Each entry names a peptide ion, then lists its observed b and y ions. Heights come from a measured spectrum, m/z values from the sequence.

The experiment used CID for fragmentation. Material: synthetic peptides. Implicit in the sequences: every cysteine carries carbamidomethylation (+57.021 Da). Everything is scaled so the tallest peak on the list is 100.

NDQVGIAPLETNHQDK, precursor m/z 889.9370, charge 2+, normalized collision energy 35
358.14;8 [b3],
390.20;1 [y3],
457.20;7 [b4],
514.23;8 [b5],
527.26;2 [y4],
541.27;1 [y9 2+],
576.79;2 [y10 2+],
627.31;9 [b6],
661.84;6 [y12 2+],
698.35;12 [b7],
711.37;5 [y13 2+],
742.35;12 [y6],
775.40;10 [y14 2+],
816.88;1 [b15 2+],
832.92;11 [y15 2+],
871.39;46 [y7],
908.48;1 [b9],
984.47;3 [y8],
1081.53;100 [y9],
1152.56;75 [y10],
1265.65;14 [y11],
1322.67;46 [y12],
1389.68;5 [b13],
1421.74;8 [y13],
1517.73;3 [b14],
1632.76;2 [b15]

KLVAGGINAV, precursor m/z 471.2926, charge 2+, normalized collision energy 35
189.12;21 [y2],
242.19;3 [b2],
303.17;19 [y3],
341.25;51 [b3],
377.23;8 [b8 2+],
412.29;100 [b4],
416.25;4 [y4],
526.33;7 [b6],
530.29;18 [y6],
601.33;51 [y7],
639.42;39 [b7],
700.40;7 [y8],
753.46;53 [b8],
824.50;46 [b9]

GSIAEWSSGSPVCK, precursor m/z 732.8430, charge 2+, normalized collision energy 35
258.14;3 [b3],
307.14;19 [y2],
329.18;4 [b4],
458.22;7 [b5],
503.26;100 [y4],
504.23;20 [y9 2+],
590.30;21 [y5],
604.27;5 [y11 2+],
644.30;18 [b6],
647.32;33 [y6],
660.82;4 [y12 2+],
818.37;9 [b8],
821.38;44 [y8],
875.39;9 [b9],
962.42;46 [b10],
1007.46;38 [y9],
1136.50;18 [y10],
1158.54;17 [b12],
1207.54;9 [y11],
1318.57;13 [b13]

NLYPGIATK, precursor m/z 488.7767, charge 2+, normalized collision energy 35
228.13;24 [b2],
319.20;2 [y3],
375.21;3 [y7 2+],
391.20;51 [b3],
432.28;2 [y4],
586.36;91 [y6],
658.36;1 [b6],
749.42;100 [y7]

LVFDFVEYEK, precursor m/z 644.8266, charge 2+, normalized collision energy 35
213.16;14 [b2],
360.23;3 [b3],
439.22;8 [y3],
475.26;5 [b4],
538.75;17 [y8 2+],
568.26;11 [y4],
588.28;1 [y9 2+],
622.32;7 [b5],
667.33;11 [y5],
721.39;7 [b6],
814.40;10 [y6],
850.43;7 [b7],
929.43;15 [y7],
1013.50;2 [b8],
1076.49;100 [y8],
1142.54;4 [b9],
1175.56;2 [y9]

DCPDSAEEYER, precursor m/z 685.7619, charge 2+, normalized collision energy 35
276.06;26 [b2],
304.16;2 [y2],
373.12;1 [b3],
467.22;5 [y3],
488.14;2 [b4],
548.23;52 [y9 2+],
575.18;3 [b5],
596.27;7 [y4],
628.25;7 [y10 2+],
646.21;5 [b6],
725.31;11 [y5],
775.26;3 [b7],
796.35;9 [y6],
883.38;6 [y7],
904.30;3 [b8],
998.41;2 [y8],
1067.36;2 [b9],
1095.46;100 [y9],
1196.40;2 [b10]

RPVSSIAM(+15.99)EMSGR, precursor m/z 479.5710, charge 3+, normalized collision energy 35
175.12;2 [y1],
225.61;2 [y4 2+],
232.14;18 [y2],
254.16;3 [b2],
264.15;1 [b5 2+],
290.13;3 [y5 2+],
319.17;71 [y3],
320.69;18 [b6 2+],
353.23;6 [b3],
356.21;70 [b7 2+],
363.65;62 [y6 2+],
399.17;66 [y7 2+],
429.73;89 [b8 2+],
440.26;5 [b4],
450.21;79 [y4],
455.71;8 [y8 2+],
494.25;70 [b9 2+],
499.23;2 [y9 2+],
527.29;17 [b5],
542.74;5 [y10 2+],
559.77;80 [b10 2+],
579.26;100 [y5],
592.28;2 [y11 2+],
603.29;37 [b11 2+],
631.80;3 [b12 2+],
640.38;78 [b6],
711.41;55 [b7],
726.29;48 [y6],
797.33;19 [y7],
858.45;8 [b8],
987.49;7 [b9]

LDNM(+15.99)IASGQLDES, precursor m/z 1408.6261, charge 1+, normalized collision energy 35
463.20;1 [y4],
490.20;1 [b4],
603.28;7 [b5],
648.28;2 [y6],
674.32;7 [b6],
735.32;29 [y7],
761.35;9 [b7],
806.35;31 [y8],
818.37;6 [b8],
919.44;14 [y9],
946.43;43 [b9],
1059.51;57 [b10],
1066.47;3 [y10],
1174.54;67 [b11],
1180.52;12 [y11],
1303.58;100 [b12]

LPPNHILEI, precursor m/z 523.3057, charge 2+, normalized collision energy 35
211.14;17 [b2],
261.14;9 [y2],
336.70;3 [b6 2+],
374.23;9 [y3],
393.24;4 [b7 2+],
418.24;9 [y7 2+],
422.24;2 [b4],
457.76;100 [b8 2+],
466.76;97 [y8 2+],
487.31;6 [y4],
559.30;11 [b5],
624.37;2 [y5],
672.38;22 [b6],
785.47;47 [b7],
835.47;81 [y7],
914.51;21 [b8],
932.52;6 [y8]

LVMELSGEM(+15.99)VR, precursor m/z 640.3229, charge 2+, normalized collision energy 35
213.16;11 [b2],
274.19;7 [y2],
344.20;4 [b3],
421.22;15 [y3],
473.24;24 [b4],
534.25;74 [y9 2+],
550.27;11 [y4],
583.78;4 [y10 2+],
586.33;48 [b5],
607.29;73 [y5],
673.36;24 [b6],
694.32;100 [y6],
730.38;7 [b7],
807.40;43 [y7],
859.42;7 [b8],
936.45;23 [y8],
1006.46;11 [b9],
1067.49;43 [y9],
1105.53;18 [b10]

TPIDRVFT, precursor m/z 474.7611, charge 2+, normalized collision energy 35
199.11;10 [b2],
312.19;12 [b3],
375.71;10 [y6 2+],
415.23;1 [b7 2+],
424.24;100 [y7 2+],
427.22;12 [b4],
522.30;26 [y4],
637.33;62 [y5],
750.41;37 [y6],
847.47;3 [y7]